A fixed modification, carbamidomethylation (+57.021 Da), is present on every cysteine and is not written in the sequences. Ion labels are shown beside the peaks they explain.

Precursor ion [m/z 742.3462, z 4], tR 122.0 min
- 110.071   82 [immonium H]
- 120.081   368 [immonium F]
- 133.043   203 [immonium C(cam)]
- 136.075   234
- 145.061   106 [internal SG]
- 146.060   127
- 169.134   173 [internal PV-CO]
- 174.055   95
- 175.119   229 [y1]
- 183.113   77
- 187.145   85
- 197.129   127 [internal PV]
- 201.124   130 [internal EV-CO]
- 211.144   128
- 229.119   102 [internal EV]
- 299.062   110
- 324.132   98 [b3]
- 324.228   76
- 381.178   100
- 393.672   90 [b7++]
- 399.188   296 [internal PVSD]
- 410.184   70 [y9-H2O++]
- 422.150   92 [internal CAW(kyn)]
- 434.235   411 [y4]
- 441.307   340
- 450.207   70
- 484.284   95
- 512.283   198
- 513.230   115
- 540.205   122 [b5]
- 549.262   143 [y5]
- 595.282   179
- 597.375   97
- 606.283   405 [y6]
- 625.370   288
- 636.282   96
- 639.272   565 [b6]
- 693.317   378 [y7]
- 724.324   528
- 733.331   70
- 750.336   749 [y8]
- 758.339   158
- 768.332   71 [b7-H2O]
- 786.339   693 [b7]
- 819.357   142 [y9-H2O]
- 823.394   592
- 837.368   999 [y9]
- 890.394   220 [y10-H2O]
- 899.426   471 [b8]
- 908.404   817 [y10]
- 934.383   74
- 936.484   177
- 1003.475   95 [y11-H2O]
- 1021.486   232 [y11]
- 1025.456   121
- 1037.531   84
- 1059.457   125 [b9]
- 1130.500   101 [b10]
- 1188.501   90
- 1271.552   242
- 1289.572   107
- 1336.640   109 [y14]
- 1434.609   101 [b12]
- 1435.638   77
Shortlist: {"GHESEVFICAW(kyn)NPVSDLLASGSGDSTAR": 0.85, "something unlisted": 0.15}
Modifications: oxidation to kynurenine on W11; Share of listed intensity explained: 65%; Backbone bonds with an ion: 18 of 27; Order taken from the database: G1-E3, S4-E5, W11-N12, P13-V14, S15-L17, S25-A27

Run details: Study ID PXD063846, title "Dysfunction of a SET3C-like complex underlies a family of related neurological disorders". Origin (species): Mus musculus. Digestion of the proteins employed trypsin. Fragmentation was carried out by HCD.